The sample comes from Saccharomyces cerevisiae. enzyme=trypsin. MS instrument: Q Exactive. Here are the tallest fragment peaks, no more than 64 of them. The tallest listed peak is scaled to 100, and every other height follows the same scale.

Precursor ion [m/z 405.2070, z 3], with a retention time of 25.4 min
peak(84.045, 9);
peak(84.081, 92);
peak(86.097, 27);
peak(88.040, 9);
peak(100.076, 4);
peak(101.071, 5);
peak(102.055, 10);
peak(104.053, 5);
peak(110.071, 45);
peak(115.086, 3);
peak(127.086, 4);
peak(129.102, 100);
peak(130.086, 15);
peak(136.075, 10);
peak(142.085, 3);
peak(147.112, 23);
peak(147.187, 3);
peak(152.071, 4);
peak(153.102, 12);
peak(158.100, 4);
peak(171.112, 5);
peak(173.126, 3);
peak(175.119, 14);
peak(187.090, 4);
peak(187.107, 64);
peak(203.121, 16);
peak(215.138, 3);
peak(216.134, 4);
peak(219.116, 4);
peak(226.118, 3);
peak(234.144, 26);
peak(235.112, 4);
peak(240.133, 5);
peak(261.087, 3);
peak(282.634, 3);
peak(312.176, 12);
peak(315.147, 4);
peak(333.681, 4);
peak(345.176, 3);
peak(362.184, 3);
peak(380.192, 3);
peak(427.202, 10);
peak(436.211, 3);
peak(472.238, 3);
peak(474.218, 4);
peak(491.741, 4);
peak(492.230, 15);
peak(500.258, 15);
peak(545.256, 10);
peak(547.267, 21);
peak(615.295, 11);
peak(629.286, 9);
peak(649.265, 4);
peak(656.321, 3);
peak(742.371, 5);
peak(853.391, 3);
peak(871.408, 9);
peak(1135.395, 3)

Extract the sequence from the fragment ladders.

The 3+ precursor ion, m/z 405.2070, has neutral mass 1212.599 Da.

y ladder, read from the C-terminal end, beginning with water plus a proton (19.018):
y1 147.112: +128.094 = K
y2 234.144: +87.032 = S
y4 492.230: +258.086 = possibly E + E
y5 629.286: +137.056 = H
y6 742.371: +113.085 = L/I
y7 871.408: +129.037 = E
End of the y ladder to MH+: 342.20 = a mass that would fit R + W

Putting the steps together: {342.20}ELH{258.086}SK. This is not a full sequence. Each L may be isoleucine.

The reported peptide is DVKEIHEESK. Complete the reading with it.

DVK accounts for the 342.20 gap (calc. 342.190).
EE accounts for the 258.086 gap (calc. 258.085).
Peptide mass: 1212.599 Da (calculated).

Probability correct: 99%
Peak identities: 84.045: immonium E-H2O; 84.081: immonium K-NH3; 86.097: immonium L/I; 88.040: a1; 102.055: immonium E; 110.071: immonium H; 129.102: y1-H2O; 130.086: y1-NH3; 147.112: y1; 187.107: a2; 216.134: y2-H2O; 234.144: y2; 315.147: y5²⁺; 345.176: y3-H2O; 362.184: int EIH-H2O; 380.192: int EIH; 427.202: y7-H2O²⁺; 436.211: y7²⁺; 472.238: b4; 474.218: y4-H2O; 491.741: y8-NH3²⁺; 492.230: y4; 500.258: y8²⁺; 629.286: y5; 742.371: y6; 871.408: y7